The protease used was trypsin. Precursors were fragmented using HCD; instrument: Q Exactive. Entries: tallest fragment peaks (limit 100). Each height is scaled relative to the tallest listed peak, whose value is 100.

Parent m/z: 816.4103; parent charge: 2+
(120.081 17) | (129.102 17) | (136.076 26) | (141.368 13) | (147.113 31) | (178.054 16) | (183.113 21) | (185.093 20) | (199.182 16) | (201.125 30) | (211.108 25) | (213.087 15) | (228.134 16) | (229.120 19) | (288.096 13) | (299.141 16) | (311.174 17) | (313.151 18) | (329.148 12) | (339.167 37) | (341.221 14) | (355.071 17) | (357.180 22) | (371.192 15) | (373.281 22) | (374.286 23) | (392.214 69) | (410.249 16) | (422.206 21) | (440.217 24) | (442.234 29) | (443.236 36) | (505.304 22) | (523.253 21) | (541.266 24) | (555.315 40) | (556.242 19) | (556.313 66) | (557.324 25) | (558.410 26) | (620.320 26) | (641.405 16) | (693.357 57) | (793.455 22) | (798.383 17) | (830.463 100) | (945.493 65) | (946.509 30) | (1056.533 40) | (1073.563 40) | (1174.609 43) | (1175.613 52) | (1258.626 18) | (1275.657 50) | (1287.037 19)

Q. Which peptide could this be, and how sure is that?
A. EVQTTQDPLDISASK
Confidence in the match: 99%
Alternative assignments: none found

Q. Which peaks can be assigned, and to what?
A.
- 830.463: y8
- 392.214: y4
- 945.493: y9
- 693.357: y13-H2O++
- 1175.613: y11 isotope
- 1275.657: y12
- 1174.609: y11
- 1056.533: y10-NH3
- 1073.563: y10
- 339.167: b3-H2O
- 147.113: y1
- 201.125: a2
- 620.320: y6
- 211.108: b2-H2O
- 541.266: b5-H2O
- 440.217: b4-H2O
- 505.304: y5
- 357.180: b3
- 185.093: internal DP-CO
- 229.120: b2
- 1258.626: y12-NH3
- 129.102: y1-H2O
- 228.134: internal VQ
- 213.087: internal DP